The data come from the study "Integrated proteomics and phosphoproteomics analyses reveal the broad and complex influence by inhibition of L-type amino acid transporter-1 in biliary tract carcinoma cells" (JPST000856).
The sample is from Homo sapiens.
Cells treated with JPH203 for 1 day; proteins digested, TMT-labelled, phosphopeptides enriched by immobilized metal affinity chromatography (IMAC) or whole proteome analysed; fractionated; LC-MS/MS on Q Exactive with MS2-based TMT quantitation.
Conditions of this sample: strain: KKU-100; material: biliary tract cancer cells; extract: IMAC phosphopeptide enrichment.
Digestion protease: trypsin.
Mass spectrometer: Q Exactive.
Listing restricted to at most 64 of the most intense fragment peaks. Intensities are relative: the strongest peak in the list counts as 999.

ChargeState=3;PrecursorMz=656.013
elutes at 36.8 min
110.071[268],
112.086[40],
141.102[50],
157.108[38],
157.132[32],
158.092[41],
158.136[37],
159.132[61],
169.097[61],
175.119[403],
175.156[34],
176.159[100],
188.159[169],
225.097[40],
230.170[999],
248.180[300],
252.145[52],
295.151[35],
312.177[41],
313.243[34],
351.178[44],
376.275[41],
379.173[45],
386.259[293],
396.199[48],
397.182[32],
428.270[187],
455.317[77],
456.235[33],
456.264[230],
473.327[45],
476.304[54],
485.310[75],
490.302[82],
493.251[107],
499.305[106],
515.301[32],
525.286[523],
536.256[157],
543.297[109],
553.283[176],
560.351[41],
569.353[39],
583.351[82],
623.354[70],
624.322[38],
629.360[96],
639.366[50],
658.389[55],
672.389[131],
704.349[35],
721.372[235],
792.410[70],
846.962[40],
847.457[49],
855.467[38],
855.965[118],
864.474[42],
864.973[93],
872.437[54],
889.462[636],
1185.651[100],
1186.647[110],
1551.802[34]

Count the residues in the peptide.
Number of residues: 14.

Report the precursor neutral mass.
Subtract 1.00728 from the m/z and multiply the result by 3: 1965.017 Da.

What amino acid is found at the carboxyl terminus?
R = arginine.

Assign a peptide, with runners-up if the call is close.
[+229.1629]-PES[+79.9663]PK[+229.1629]PAPAPGSHR, 0.99

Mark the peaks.
110.071 (imm(H)), 112.086 (imm(R-NH3)), 141.102 (int(PA-CO)), 157.108 (y1-H2O), 158.092 (y1-NH3), 169.097 (int(PA)), 175.119 (y1), 225.097 (int(SH)), 230.170 (cleaved tag), 295.151 (y2-NH3), 312.177 (y2), 379.173 (int(PGSH)), 428.270 (a2), 455.317 (int(PK[+229.1629])), 456.235 (y4), 456.264 (b2), 490.302 (b5-H3PO4^2), 525.286 (b3-H3PO4), 536.256 (y5-NH3), 553.283 (y5), 623.354 (parent-H3PO4^3), 624.322 (y6), 658.389 (b9-H3PO4^2), 672.389 (y11^2), 704.349 (y7-NH3), 721.372 (y7), 792.410 (y8), 872.437 (y9-NH3), 889.462 (y9)

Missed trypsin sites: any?
Missed sites: 0.